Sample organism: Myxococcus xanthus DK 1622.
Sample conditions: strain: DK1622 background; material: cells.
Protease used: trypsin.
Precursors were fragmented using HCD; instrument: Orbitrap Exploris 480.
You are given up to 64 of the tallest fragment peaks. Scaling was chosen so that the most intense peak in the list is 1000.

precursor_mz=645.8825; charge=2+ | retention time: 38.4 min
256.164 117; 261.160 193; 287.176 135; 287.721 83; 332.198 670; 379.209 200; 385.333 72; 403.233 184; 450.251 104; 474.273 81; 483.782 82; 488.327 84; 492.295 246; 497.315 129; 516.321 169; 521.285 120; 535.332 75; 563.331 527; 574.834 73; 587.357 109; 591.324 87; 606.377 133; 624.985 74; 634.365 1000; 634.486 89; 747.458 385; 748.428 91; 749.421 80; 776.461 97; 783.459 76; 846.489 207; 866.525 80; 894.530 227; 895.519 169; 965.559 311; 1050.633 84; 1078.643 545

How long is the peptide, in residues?
12 residues.

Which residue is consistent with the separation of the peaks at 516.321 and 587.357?
Delta = 71.036; match: alanine (A) (residue mass 71.037).

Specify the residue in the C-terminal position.
P, that is, proline.

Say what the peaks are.
591.324 -> y5 | 846.489 -> y8 | 332.198 -> b3 | 516.321 -> b5 | 587.357 -> b6 | 965.559 -> b9 | 1078.643 -> b10 | 474.273 -> b9-H2O 2+ | 488.327 -> a5 | 256.164 -> internal LAA | 379.209 -> internal LQH | 403.233 -> internal AFLA | 492.295 -> internal LQHL

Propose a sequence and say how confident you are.
  LAFLAALQHLPP: 99%

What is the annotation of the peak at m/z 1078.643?
The peak at m/z 1078.643 belongs to b10, i.e. the first 10 residues (LAFLAALQHL), charge 1+.

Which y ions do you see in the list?
y5 and y8.

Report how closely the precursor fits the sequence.
The expected m/z is 645.8821, making the error +0.7 ppm.